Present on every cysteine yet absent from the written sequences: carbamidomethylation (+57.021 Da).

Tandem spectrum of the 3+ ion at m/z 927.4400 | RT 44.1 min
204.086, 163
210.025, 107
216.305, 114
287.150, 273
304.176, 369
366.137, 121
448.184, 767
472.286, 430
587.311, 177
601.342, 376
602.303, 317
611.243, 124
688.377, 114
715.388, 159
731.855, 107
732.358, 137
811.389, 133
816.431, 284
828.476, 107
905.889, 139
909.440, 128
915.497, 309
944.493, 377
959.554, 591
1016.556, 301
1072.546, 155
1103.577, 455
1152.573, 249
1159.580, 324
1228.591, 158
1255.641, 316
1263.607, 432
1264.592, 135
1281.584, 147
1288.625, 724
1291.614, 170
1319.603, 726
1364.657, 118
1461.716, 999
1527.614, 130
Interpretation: FRPTVSQQQSCPTCSTSLLNGHFK
Chance of being right: 0.90
Alternative assignments: none in contention
Modified residues: only the fixed ones
Chemical formula: C118H186N36O38S2
Theoretical neutral mass: 2779.3170 Da
Error: -6.8 ppm
Protein: Inter-alpha-trypsin inhibitor heavy chain H1 (ITIH1, P19827)
Order not shown by the fragments: F1-R2, P3-V5, N20-K24
Fragment matches: b2-NH3 287.150, b2 304.176, b5 601.342, y5 602.303, b6 688.377, y6 715.388, y14²⁺ 811.389, b7 816.431, y7 828.476, y8 915.497, b8 944.493, y9 1016.556, b9 1072.546, y10 1103.577, b10 1159.580, y11 1263.607, a11 1291.614, b11 1319.603, y12 1364.657, y13 1461.716

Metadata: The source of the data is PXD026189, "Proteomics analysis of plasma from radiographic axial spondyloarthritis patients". The analysed material came from Homo sapiens. Experimental condition: material: depleted plasma; treatment: adalimumab; clinical group: axial spondyloarthritis, non-responder. The sample was digested using trypsin. Tandem mass spectra were obtained on Q Exactive HF.